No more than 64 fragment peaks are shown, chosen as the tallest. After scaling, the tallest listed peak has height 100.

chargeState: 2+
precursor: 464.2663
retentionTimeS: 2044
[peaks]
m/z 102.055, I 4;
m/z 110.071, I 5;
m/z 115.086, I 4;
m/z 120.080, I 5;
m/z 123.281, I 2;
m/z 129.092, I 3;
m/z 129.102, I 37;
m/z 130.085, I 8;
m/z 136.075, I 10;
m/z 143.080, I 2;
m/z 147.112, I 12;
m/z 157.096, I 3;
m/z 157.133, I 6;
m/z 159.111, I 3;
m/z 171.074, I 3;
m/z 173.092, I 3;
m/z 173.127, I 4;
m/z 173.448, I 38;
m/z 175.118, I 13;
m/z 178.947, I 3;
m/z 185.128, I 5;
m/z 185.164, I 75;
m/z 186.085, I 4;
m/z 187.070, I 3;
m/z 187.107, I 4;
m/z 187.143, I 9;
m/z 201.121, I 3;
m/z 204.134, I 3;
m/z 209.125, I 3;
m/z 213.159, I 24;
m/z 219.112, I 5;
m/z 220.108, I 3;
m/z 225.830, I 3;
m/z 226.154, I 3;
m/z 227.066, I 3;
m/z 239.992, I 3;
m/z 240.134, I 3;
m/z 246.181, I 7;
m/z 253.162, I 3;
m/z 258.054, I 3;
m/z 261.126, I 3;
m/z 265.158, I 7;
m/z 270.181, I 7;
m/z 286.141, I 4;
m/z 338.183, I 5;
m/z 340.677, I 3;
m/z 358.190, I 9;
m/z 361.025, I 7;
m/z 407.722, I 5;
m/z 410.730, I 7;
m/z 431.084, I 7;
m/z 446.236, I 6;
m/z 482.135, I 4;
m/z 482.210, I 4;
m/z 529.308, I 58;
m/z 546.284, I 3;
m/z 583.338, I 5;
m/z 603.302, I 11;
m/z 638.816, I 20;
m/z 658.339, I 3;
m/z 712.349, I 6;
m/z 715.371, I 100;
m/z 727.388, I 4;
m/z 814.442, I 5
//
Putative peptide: LVGEPAK[Carboxymethyl]R - 65%; else anything else - 35%
Precursor neutral mass: 926.518 Da
Explained peaks: 102.055: immonium E, 129.102: int VG-CO, 157.096: int VG, 175.118: y1, 185.164: a2, 187.070: int GE, 213.159: b2, 265.158: y4^2+, 270.181: b3, 286.141: int VGE, 358.190: y6^2+, 407.722: y7^2+, 529.308: y4, 658.339: y5, 715.371: y6, 814.442: y7

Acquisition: The sample: material: cell lysate; treatment: vehicle (DMSO); time: 4 h. Digestion: trypsin. MS used: Orbitrap Fusion.